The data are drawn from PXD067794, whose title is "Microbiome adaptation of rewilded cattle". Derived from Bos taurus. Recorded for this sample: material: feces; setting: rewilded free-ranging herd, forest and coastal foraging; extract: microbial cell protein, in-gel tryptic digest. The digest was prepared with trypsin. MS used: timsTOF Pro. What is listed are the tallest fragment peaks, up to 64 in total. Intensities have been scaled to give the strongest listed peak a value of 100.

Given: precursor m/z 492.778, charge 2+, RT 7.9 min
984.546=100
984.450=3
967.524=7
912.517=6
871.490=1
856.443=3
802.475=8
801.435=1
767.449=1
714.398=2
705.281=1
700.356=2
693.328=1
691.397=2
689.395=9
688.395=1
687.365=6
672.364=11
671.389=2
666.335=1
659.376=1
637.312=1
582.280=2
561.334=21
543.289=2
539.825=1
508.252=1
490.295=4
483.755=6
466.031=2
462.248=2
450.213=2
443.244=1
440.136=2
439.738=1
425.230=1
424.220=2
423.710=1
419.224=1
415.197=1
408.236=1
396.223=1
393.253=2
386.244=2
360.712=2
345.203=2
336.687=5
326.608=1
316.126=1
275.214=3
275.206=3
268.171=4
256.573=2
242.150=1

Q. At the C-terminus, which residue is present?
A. The residue is lysine (K).

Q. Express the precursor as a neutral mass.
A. 983.541 Da; that is (m/z − 1.00728) times 2.

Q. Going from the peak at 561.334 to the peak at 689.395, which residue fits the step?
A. That is a gap of 128.061, so it matches glutamine (Q) (residue mass 128.059).

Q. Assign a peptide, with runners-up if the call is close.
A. (-17.03)-QAIQASQKK 99%

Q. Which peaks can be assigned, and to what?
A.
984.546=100 [parent]
984.450=3 [?]
967.524=7 [?]
912.517=6 [?]
871.490=1 [?]
856.443=3 [?]
802.475=8 [y7]
801.435=1 [?]
767.449=1 [?]
714.398=2 [?]
705.281=1 [?]
700.356=2 [?]
693.328=1 [b7-NH3]
691.397=2 [?]
689.395=9 [y6]
688.395=1 [?]
687.365=6 [?]
672.364=11 [y6-NH3]
671.389=2 [y6-H2O]
666.335=1 [?]
659.376=1 [?]
637.312=1 [?]
582.280=2 [b6]
561.334=21 [y5]
543.289=2 [?]
539.825=1 [?]
508.252=1 [?]
490.295=4 [y4]
483.755=6 [?]
466.031=2 [?]
462.248=2 [?]
450.213=2 [?]
443.244=1 [?]
440.136=2 [?]
439.738=1 [?]
425.230=1 [?]
424.220=2 [b4]
423.710=1 [?]
419.224=1 [?]
415.197=1 [?]
408.236=1 [?]
396.223=1 [a4]
393.253=2 [?]
386.244=2 [y3-NH3]
360.712=2 [?]
345.203=2 [y6++]
336.687=5 [y6-NH3++]
326.608=1 [?]
316.126=1 [?]
275.214=3 [?]
275.206=3 [y2]
268.171=4 [a3]
256.573=2 [?]
242.150=1 [?]

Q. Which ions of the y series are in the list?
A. y2, y4, y5, y6 and y7.